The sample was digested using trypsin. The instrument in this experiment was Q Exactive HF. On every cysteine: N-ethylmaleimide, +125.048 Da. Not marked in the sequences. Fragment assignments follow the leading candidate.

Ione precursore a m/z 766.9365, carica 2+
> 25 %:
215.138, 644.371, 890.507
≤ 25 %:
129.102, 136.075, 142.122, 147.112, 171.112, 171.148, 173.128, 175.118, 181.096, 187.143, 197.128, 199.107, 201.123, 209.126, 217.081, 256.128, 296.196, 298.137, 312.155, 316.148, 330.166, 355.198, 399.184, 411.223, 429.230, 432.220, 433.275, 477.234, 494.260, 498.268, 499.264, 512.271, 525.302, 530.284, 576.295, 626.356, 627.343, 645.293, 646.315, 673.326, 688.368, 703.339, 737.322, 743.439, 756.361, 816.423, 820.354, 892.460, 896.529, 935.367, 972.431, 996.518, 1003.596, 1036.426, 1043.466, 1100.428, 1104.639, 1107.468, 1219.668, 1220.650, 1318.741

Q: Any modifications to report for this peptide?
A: No.

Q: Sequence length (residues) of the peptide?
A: Its length is 14 residues.

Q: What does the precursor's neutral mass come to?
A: That works out to 1531.858 Da: (m/z − 1.00728) × 2.

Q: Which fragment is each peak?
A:
y1 +K: 147.112
y4 +TGK: 433.275
y6 +PN: 644.371
y7 +V: 743.439
y8 +F: 890.507
y9 +I: 1003.596
y10 +T: 1104.639
y11 +D: 1219.668
y12 +V: 1318.741
b2 +LT: 215.138
b4 +VD: 429.230
b5 +T: 530.284
y1-H2O: 129.102
y6-H2O: 626.356
y6-NH3: 627.343
b2-H2O: 197.128
b3-H2O: 296.196
b4-H2O: 411.223
b5-H2O: 512.271
a2: 187.143
internal-TV-CO: 173.128
internal-TV: 201.123
internal-DT: 217.081
internal-TVD-H2O: 298.137
internal-DTI-H2O: 312.155
internal-TVD: 316.148
internal-DTI: 330.166
internal-DTIF: 477.234
internal-PNTGK: 498.268

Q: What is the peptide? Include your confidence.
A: LTVDTIFVPNTGKK 99%
Another precursor seems to contribute: IPSAVGYQPTLATDM[Oxidation]GTM[Oxidation]QER, charge 3, m/z 766.70; its peaks: y1 175.118, y3 432.220, b6 525.302, b7 688.368, y6 737.322, b8 816.423, y9 1100.428